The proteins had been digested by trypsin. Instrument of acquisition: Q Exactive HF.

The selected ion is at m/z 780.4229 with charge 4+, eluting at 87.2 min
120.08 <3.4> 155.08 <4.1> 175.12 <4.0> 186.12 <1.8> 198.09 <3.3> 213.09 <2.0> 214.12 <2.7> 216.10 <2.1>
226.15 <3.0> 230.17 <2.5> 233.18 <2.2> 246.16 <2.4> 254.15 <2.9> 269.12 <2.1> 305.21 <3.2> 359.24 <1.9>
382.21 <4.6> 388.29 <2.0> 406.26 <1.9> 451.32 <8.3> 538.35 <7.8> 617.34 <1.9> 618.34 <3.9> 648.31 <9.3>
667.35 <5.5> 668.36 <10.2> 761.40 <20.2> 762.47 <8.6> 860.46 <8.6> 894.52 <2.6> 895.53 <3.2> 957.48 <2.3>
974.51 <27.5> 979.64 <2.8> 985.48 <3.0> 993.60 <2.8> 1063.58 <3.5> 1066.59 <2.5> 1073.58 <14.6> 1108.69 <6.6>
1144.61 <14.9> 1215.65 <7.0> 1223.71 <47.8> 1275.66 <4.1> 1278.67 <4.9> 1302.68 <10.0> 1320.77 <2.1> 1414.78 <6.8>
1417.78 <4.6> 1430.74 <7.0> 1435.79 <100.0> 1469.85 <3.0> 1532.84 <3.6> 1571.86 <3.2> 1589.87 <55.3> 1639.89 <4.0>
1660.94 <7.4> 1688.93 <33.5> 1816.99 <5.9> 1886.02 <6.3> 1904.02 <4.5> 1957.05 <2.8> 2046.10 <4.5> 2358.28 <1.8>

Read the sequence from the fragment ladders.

Converting the precursor at m/z 780.4229 (4+) to neutral mass gives 3117.662 Da.

y series (read from the C-terminus; start 19.018, water plus a proton):
y1 175.12: +156.10 = R
y2 246.16: +71.04 = A
y3 359.24: +113.08 = L/I
y5 648.31: +289.07 = a gap that fits C(+57.02) + E (order open)
y6 761.40: +113.09 = L/I
y7 860.46: +99.06 = V
y8 974.51: +114.05 = N
y9 1073.58: +99.07 = V
y10 1144.61: +71.03 = A
y11 1215.65: +71.04 = A
y12 1302.68: +87.03 = S
y13 1430.74: +128.06 = Q
From the end of the y ladder to the whole peptide (MH+): 1687.93 = a gap, not read here

b fragments, read from the N-terminus, starting with one proton (1.007):
b(n) 979.64: +978.63 = a gap, not read here
b(n) 1108.69: +129.05 = E
b(n) 1223.71: +115.02 = D
b(n) 1320.77: +97.06 = P
b(n) 1435.79: +115.02 = D
b(n) 1532.84: +97.05 = P
b(n) 1589.87: +57.03 = G
b(n) 1688.93: +99.06 = V
b(n) 1816.99: +128.06 = Q
b(n) 1904.02: +87.03 = S
b(n) 2046.10: +142.08 = a gap consistent with A + A
b(n) 2358.28: +312.18 = a gap, not read here

Combined: {978.63}EDPDPGVQSAAVNVL{289.07}LAR. These steps give only the mass of each gap. Mass does not tell L from I, so L stands for either.

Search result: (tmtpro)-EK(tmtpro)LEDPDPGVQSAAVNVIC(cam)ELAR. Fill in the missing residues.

(tmtpro)-EK(tmtpro)L weighs 978.636, for the gap of 978.63.
C(cam)E weighs 289.073, for the gap of 289.07.
Calculated mass 3117.663 Da; observed 3117.662 Da.

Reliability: confident, 98%
Ions assigned: b7 1435.79 | b9 1589.87 | b5 1223.71 | b10 1688.93 | y8 974.51 | y6 761.40 | y10 1144.61 | y9 1073.58 | y12 1302.68 | y5 648.31 | y7 860.46 | a10 1660.94 | y11 1215.65 | y13 1430.74 | b4 1108.69 | b12-H2O 1886.02 | b11 1816.99 | b7-H2O 1417.78 | internal PGVQ 382.21 | b12 1904.02 | b14 2046.10 | internal PG 155.08 | y1 175.12 | b8 1532.84 | internal QS-H2O 198.09 | whole tag 305.21 | b9-H2O 1571.86 | internal PGV 254.15 | b3 979.64 | b13-H2O 1957.05 | internal VN 214.12 | y2 246.16 | y8-NH3 957.48 | internal QS 216.10 | b6 1320.77 | internal DP 213.09 | y3 359.24 | a1 406.26 | b17 2358.28 | internal VN-CO 186.12